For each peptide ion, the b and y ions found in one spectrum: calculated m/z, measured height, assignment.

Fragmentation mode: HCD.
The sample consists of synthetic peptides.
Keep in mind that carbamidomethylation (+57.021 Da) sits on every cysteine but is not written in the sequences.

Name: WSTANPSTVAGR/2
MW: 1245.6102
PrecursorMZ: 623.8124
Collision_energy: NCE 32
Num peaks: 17
175.12 3 y1
232.14 4 y2
274.12 8 b2
303.18 9 y3
344.19 10 y7 2+
375.17 3 b3
401.21 2 y8 2+
402.25 5 y4
446.20 1 b4
503.29 6 y5
560.25 3 b5
590.33 9 y6
687.38 100 y7
801.42 40 y8
872.46 19 y9
973.51 23 y10
1060.54 16 y11

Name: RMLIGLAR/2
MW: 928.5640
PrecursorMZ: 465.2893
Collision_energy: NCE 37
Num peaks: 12
175.12 100 y1
246.16 4 y2
288.15 4 b2
401.23 10 b3
416.26 23 y4
514.32 8 b4
529.35 25 y5
571.34 56 b5
642.43 46 y6
684.42 37 b6
755.46 20 b7
773.47 53 y7

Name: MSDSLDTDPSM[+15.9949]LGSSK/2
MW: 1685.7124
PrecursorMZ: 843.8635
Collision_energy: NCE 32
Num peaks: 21
147.11 13 y1
219.08 19 b2
234.14 7 y2
321.18 5 y3
334.11 18 b3
378.20 26 y4
411.70 3 y8 2+
421.14 23 b4
491.28 21 y5
534.22 5 b5
638.32 4 y6
649.25 3 b6
725.35 4 y7
822.40 100 y8
865.32 3 b8
937.43 20 y9
1038.48 28 y10
1153.50 49 y11
1266.59 11 y12
1353.62 9 y13
1468.65 5 y14

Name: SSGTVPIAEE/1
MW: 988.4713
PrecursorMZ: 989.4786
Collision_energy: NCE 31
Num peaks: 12
148.06 4 y1
175.07 2 b2
277.10 3 y2
333.14 10 b4
348.14 16 y3
432.21 7 b5
461.22 3 y4
529.26 2 b6
558.28 100 y5
642.35 2 b7
657.35 3 y6
713.38 1 b8

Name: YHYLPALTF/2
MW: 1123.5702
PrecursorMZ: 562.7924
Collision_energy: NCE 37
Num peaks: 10
166.09 66 y1
267.13 47 y2
301.13 80 b2
337.67 2 b5 2+
373.19 1 b6 2+
464.19 100 b3
577.28 38 b4
674.33 4 b5
745.37 32 b6
858.45 6 b7

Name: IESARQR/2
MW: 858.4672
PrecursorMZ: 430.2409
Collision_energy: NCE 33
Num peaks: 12
175.12 78 y1
243.13 42 b2
265.66 7 y4 2+
303.18 19 y2
309.18 100 y5 2+
330.17 4 b3
373.70 31 y6 2+
459.28 5 y3
530.32 5 y4
557.30 32 b5
617.35 23 y5
746.39 27 y6

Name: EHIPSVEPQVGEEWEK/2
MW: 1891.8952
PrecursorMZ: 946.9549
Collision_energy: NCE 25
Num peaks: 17
267.11 36 b2
380.19 100 b3
591.28 2 y4
663.35 4 b6
757.36 11 y13 2+
777.34 5 y6
792.39 8 b7
813.90 17 y14 2+
876.41 1 y7
882.43 1 y15 2+
1101.52 15 y9
1116.57 2 b10
1230.56 8 y10
1302.63 1 b12
1416.66 1 y12
1513.72 53 y13
1626.80 4 y14

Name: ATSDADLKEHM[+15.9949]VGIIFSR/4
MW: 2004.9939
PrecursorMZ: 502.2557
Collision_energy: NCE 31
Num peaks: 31
173.09 36 b2
175.12 18 y1
205.11 2 y3 2+
261.66 8 y4 2+
262.15 18 y2
375.15 4 b4
409.22 83 y3
469.76 4 y8 2+
482.60 6 y12 3+
522.30 74 y4
534.75 2 b10 2+
538.29 10 y9 2+
544.62 11 y14 3+
582.97 8 y15 3+
602.81 4 y10 2+
608.27 6 b11 2+
611.98 25 y16 3+
635.39 32 y5
645.66 8 y17 3+
666.86 19 y11 2+
692.41 100 y6
723.40 20 y12 2+
742.86 1 b14 2+
780.91 19 y13 2+
791.48 43 y7
816.43 22 y14 2+
873.95 14 y15 2+
917.46 3 y16 2+
938.51 8 y8
1075.57 5 y9
1204.61 4 y10

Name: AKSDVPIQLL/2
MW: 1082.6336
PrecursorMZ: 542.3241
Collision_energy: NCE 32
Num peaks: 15
132.10 50 y1
200.14 17 b2
245.19 93 y2
287.17 3 b3
299.66 49 b6 2+
356.21 13 b7 2+
373.24 15 y3
402.20 15 b4
420.23 8 b8 2+
501.27 94 b5
583.38 41 y5
598.32 31 b6
711.40 74 b7
839.46 100 b8
952.55 18 b9